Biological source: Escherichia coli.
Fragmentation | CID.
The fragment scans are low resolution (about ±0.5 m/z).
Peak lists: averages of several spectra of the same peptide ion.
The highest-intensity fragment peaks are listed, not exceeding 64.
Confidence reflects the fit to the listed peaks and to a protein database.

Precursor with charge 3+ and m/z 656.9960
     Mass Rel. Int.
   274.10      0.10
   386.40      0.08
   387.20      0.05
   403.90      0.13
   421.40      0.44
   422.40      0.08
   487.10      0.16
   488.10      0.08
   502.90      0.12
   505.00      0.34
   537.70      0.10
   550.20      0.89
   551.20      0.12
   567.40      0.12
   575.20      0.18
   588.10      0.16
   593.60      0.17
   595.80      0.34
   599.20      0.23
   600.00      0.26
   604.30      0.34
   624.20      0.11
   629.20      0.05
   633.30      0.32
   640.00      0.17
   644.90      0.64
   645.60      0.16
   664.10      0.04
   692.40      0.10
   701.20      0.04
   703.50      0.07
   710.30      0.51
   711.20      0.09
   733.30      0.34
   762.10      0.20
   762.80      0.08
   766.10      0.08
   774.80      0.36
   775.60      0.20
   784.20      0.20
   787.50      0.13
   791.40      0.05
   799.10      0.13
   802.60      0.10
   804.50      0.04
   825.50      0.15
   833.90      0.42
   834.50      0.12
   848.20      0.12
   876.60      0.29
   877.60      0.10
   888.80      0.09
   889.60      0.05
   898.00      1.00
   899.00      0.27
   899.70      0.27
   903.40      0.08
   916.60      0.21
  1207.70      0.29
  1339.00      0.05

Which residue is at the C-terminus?
Arginine, written R.

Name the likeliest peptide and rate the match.
[+42.0106]-METTKPSFQDVLEFVR (confidence 0.99)

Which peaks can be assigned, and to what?
y2 = 274.10 | y3 = 421.40 | y3 M+1 = 422.40 | b4-H2O = 487.10 | b4 = 505.00 | b9-H2O 2+ = 537.70 | y4 = 550.20 | y4 M+1 = 551.20 | b10 2+ = 604.30 | b5 = 633.30 | b11-H2O 2+ = 644.90 | b12-H2O 2+ = 701.20 | b12 2+ = 710.30 | y12 2+ = 733.30 | b13-H2O 2+ = 766.10 | b13 2+ = 774.80 | y14 2+ = 833.90 | b14 2+ = 848.20 | b15 2+ = 898.00

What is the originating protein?
Pole-localizer protein TmaR (tmaR, P0A8M6), residues 1 to 16.

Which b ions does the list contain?
b4, b5, b10, b12, b13, b14 and b15.

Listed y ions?
y2, y3, y4, y12 and y14.